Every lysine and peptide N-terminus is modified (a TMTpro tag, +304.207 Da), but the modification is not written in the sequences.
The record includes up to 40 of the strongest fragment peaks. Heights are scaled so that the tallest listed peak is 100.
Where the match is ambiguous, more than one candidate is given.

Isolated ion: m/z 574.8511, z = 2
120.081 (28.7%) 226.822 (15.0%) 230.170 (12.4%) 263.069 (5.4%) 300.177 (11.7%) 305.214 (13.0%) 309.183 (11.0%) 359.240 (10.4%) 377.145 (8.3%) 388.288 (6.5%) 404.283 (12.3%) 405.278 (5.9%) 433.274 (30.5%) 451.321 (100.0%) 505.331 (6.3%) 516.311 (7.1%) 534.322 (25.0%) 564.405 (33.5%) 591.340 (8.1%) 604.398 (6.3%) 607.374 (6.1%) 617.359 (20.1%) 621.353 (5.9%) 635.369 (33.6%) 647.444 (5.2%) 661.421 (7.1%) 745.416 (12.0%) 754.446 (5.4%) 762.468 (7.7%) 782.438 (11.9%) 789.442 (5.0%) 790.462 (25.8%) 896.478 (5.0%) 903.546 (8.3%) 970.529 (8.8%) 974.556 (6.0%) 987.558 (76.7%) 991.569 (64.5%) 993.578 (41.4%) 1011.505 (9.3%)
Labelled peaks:
m/z 305.214: tag ion
m/z 359.240: y3
m/z 404.283: b1
m/z 505.331: b2
m/z 604.398: b3
m/z 661.421: b4
m/z 745.416: y7
m/z 762.468: a5
m/z 790.462: b5
m/z 903.546: b6
Hits:
  VTVGELAR (good)
Molecular formula: C44[13C]7H90N12[15N]2O15
Precursor mass error: -0.8 ppm
Backbone bonds with an ion: 6 of 7
Source protein: Capsular polysaccharide synthesis enzyme Cap5F (capF, Q6MME1)
Location: 200-207
Organism: Bdellovibrio bacteriovorus
Residues whose order the peaks leave open: A7-R8
Another precursor seems to contribute: QTTFNDM[Oxidation]IK, charge 3, m/z 574.65; its peaks: y1 451.321, b2 534.322, y2 564.405, b3 635.369, b4 782.438, b5 896.478, b6 1011.505

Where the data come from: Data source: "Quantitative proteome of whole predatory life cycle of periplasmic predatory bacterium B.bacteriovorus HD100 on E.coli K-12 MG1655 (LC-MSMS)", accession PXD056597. organism=Bdellovibrio bacteriovorus HD100. Sample details: strain: HD100 and K-12 MG1655; material: cell pellet; genotype: wild type; medium: Ca/HEPES buffer. For digestion, trypsin was used. Source instrument: Orbitrap Fusion Lumos.